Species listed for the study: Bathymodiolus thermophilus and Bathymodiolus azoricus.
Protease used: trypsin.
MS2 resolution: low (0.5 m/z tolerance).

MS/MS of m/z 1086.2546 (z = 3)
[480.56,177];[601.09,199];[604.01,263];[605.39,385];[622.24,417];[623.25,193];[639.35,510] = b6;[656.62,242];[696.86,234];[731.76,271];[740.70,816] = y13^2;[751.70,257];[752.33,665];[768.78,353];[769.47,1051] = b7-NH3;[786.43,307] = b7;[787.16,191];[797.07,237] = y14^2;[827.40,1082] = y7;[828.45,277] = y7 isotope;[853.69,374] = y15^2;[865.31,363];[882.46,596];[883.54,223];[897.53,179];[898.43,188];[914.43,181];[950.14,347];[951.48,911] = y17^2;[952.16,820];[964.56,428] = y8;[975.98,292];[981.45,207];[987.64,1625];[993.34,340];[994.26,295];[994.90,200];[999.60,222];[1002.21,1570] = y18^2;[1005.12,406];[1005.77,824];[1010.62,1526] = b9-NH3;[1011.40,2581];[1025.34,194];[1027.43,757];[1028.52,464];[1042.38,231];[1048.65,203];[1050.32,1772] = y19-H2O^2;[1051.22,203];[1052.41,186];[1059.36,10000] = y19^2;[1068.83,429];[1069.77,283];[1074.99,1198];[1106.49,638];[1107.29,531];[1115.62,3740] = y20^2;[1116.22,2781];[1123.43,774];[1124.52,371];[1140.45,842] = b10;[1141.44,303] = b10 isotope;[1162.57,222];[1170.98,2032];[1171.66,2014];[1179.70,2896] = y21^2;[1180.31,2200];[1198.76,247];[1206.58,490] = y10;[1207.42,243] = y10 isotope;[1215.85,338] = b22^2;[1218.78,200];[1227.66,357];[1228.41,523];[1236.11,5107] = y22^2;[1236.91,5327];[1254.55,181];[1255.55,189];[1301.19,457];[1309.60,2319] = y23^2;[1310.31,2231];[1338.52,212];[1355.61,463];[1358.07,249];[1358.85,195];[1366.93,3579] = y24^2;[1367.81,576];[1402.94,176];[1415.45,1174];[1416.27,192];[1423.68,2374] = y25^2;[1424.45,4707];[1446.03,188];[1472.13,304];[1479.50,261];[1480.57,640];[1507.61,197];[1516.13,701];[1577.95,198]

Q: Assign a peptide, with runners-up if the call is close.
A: LLALNNFLQINTPVLLSSVNQHPESYGFK
Assignment confidence: firm

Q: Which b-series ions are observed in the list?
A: b6, b7, b10 and b22.

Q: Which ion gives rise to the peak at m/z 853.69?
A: mz=853.69; ion=y15^2; description=the last 15 residues (LLSSVNQHPESYGFK), charge 2+

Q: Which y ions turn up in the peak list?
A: y7, y8, y10, y13, y14, y15, y17, y18, y19, y20, y21, y22, y23, y24 and y25.